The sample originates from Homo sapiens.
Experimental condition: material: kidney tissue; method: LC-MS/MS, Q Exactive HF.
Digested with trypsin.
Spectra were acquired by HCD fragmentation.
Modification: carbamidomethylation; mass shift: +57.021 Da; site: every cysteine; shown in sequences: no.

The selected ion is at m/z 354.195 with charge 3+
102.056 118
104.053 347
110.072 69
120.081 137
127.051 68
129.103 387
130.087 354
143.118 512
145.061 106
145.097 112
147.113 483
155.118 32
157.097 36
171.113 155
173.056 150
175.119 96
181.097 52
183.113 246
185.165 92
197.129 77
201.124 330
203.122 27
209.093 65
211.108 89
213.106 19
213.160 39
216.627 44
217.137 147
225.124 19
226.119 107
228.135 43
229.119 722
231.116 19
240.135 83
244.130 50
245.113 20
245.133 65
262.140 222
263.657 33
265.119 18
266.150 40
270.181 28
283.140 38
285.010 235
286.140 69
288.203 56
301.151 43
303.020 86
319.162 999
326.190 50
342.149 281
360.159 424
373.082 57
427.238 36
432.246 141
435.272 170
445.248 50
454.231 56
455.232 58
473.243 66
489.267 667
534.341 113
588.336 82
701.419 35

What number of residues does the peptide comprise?
Number of residues: 10.

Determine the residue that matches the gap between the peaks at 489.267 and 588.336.
The gap comes to 99.069. The residue that fits is valine (V), residue mass 99.068.

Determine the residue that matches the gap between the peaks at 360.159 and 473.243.
The distance between the peaks is 113.084, which fits the residue mass of leucine or isoleucine (L/I), 113.084.

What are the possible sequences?
EVMLVGIGDK (confidence 99%)

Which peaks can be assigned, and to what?
y3 = 319.162; b2 = 229.119; y5 = 489.267; int GI-CO = 143.118; y1 = 147.113; b3 = 360.159; y1-H2O = 129.103; y1-NH3 = 130.087; M immonium = 104.053; a2 = 201.124; b3-H2O = 342.149; y2 = 262.140; int GI = 171.113; int GD = 173.056; int ML-CO = 217.137; y4 = 432.246; a1 = 102.056; int GD-CO = 145.061; int LV-CO = 185.165; b2-H2O = 211.108; y6 = 588.336; int IGD = 286.140; b4 = 473.243; int ML = 245.133; b4-H2O = 455.232; y2-H2O = 244.130; a4 = 445.248; y4^2 = 216.627; y3-H2O = 301.151; int GIG = 228.135; int LV = 213.160; int VG = 157.097; y7 = 701.419; int LVG = 270.181; int VM-CO = 203.122; y2-NH3 = 245.113; int VM = 231.116

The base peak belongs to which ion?
The ion at m/z 319.162 is y3, corresponding to the last 3 residues (GDK), charge 1+.

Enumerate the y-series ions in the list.
y1, y2, y3, y4, y5, y6 and y7.